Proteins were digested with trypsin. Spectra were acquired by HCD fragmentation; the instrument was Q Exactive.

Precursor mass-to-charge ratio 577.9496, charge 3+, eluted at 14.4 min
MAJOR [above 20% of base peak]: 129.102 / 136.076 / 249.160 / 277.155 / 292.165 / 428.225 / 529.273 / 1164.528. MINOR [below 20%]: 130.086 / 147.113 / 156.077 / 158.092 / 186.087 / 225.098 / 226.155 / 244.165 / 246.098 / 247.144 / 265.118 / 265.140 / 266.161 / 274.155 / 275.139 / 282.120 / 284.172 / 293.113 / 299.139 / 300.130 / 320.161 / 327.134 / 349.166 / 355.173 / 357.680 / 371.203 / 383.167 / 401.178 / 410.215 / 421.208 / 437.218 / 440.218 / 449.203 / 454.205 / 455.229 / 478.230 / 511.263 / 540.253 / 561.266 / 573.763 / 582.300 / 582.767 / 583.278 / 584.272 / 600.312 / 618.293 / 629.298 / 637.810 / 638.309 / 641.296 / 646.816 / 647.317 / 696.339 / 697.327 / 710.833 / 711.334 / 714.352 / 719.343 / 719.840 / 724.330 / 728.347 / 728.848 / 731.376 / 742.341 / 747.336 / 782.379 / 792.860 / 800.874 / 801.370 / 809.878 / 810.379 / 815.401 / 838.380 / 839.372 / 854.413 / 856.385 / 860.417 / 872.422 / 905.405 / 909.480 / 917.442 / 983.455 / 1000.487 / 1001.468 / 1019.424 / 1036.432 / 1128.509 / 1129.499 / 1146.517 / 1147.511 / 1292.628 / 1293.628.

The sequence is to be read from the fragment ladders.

Precursor at m/z 577.9496 and 3+, hence neutral mass 1730.827 Da.

y ladder, read from the C-terminal end, beginning with water plus a proton (19.018):
y1 147.113: +128.095 = K
y2 284.172: +137.059 = H
y3 371.203: +87.031 = S
y4 428.225: +57.022 = G
y5 529.273: +101.048 = T
y6 600.312: +71.039 = A
y7 714.352: +114.040 = N
y8 815.401: +101.049 = T
y9 872.422: +57.021 = G
y10 1001.468: +129.046 = E
y11 1164.528: +163.060 = Y
y12 1292.628: +128.100 = K
Delta mass, final y ion to intact peptide (MH+): 439.21 = an unread stretch

b series, N-terminal end first, starting from the mass of a proton (1.007):
b2 277.155: +276.148 = a gap (could be L/I + Y, in either order)
b3 440.218: +163.063 = Y
b5 731.376: +291.158 = a gap (could be K + Y, in either order)
b6 860.417: +129.041 = E
b7 917.442: +57.025 = G

Together the steps give [276.148]YKYEGTNATGSHK, with each open stretch written as its mass.

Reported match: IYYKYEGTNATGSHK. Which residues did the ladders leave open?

Gap 276.148 -> IY (276.147)
Its calculated mass is 1730.826 Da, and the precursor gives 1730.827.

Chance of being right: 0.99
What each peak is: 129.10 (y1-H2O), 130.09 (y1-NH3), 136.08 (Imm-Y), 147.11 (y1), 158.09 (NA-CO internal), 186.09 (NA internal), 225.10 (SH internal), 249.16 (a2), 265.12 (YE-CO internal), 265.14 (y5++), 266.16 (y2-H2O), 277.16 (b2), 282.12 (GSH internal), 284.17 (y2), 292.17 (YK internal), 293.11 (YE internal), 299.14 (YY-CO internal), 327.13 (YY internal), 349.17 (y7-NH3++), 357.68 (y7++), 371.20 (y3), 383.17 (TGSH internal), 410.22 (y4-H2O), 421.21 (KYE internal), 428.23 (y4), 440.22 (b3), 455.23 (YYK internal), 478.23 (KYEG internal), 511.26 (y5-H2O), 529.27 (y5), 540.25 (y14+++), 573.76 (y11-H2O++), 582.30 (y6-H2O), 582.77 (y11++), 583.28 (y6-NH3), 584.27 (YKYE internal), 600.31 (y6), 618.29 (YYKY internal), 637.81 (y12-H2O++), 638.31 (y12-H2O++ isotope), 646.82 (y12++), 647.32 (y12++ isotope), 696.34 (y7-H2O), 697.33 (y7-NH3), 714.35 (y7), 719.34 (y13-H2O++), 719.84 (y13-NH3++), 728.35 (y13++), 728.85 (y13++ isotope), 731.38 (b5), 800.87 (y14-H2O++), 801.37 (y14-NH3++), 809.88 (y14++), 810.38 (y14++ isotope), 815.40 (y8), 854.41 (y9-H2O), 860.42 (b6), 872.42 (y9), 917.44 (b7), 983.46 (y10-H2O), 1001.47 (y10), 1146.52 (y11-H2O), 1147.51 (y11-NH3), 1164.53 (y11), 1292.63 (y12), 1293.63 (y12 isotope)